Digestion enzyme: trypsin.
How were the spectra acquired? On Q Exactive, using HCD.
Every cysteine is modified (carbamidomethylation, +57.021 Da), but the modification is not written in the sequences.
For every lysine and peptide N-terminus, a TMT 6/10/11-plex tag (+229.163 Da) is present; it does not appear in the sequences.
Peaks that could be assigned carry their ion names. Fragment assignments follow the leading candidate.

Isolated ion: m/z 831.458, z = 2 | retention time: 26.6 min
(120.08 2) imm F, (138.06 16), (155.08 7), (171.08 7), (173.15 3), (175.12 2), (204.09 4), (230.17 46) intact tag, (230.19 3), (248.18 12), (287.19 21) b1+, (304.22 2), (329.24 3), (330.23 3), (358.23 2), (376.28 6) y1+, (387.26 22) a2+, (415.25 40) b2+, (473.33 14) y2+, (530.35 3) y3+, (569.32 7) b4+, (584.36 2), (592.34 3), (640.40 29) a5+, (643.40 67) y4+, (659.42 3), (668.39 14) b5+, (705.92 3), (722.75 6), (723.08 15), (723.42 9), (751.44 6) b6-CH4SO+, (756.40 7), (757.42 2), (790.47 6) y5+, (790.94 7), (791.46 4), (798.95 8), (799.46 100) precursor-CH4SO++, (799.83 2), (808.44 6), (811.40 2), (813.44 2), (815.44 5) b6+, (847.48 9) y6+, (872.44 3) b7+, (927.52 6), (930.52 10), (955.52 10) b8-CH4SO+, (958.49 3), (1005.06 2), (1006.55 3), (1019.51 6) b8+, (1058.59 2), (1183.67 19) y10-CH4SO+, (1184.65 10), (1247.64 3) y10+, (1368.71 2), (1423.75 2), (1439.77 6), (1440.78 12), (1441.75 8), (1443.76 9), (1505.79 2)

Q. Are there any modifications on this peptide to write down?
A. Yes, this peptide has oxidation on M6 and oxidation on P9.

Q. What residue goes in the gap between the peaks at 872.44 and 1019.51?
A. The spacing of 147.07 matches phenylalanine (F), whose residue mass is 147.07.

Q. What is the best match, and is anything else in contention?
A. GQPGVM(+15.99)GFP(+15.99)GPK [0.90]

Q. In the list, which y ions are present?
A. y1, y2, y3, y4, y5, y6 and y10.

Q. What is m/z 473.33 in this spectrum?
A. That's y2+ at m/z 473.33, in other words the last 2 residues (PK), charge 1+.